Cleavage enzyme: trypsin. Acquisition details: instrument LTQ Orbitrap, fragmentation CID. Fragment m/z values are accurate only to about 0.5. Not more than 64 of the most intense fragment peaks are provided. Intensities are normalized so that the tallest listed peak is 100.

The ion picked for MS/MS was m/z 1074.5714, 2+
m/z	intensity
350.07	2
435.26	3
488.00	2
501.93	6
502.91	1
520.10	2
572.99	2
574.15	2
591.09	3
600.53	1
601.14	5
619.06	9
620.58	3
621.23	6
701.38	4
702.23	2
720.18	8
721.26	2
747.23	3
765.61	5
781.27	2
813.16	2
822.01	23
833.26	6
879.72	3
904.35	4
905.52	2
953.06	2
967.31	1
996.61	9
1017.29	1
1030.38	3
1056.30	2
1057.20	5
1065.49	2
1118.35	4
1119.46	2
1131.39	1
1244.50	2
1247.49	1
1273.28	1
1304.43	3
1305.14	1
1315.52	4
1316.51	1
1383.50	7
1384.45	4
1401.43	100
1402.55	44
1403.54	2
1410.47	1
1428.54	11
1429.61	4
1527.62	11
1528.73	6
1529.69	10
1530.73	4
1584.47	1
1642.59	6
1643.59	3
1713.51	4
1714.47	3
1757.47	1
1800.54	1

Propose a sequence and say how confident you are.
- GVSFDLKPGETLAIVGESGSGK 99%

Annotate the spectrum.
mz,ion
1401.43,y(15)
1402.55,y(15) iso1
822.01,y(17)++
1527.62,b(15)
1428.54,b(14)
1529.69,y(16)
996.61,y(20)++
619.06,b(6)
720.18,y(8)
1383.50,y(15)-H2O
1642.59,y(17)
621.23,y(7)
833.26,y(9)
1528.73,b(15) iso1
601.14,b(6)-H2O
1118.35,y(12)
904.35,y(10)
1530.73,y(16) iso1
1315.52,b(13)
1429.61,b(14) iso1
701.38,y(15)++
747.23,b(7)
1643.59,y(17) iso1
591.09,a(6)
1030.38,b(10)
1304.43,y(14)
488.00,b(5)-H2O
1244.50,b(12)
721.26,y(8) iso1
1065.49,precursor-H2O++
1119.46,y(12) iso1
905.52,y(10) iso1
1316.51,b(13) iso1
1131.39,b(11)

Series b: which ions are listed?
b6, b7, b10, b11, b12, b13, b14 and b15.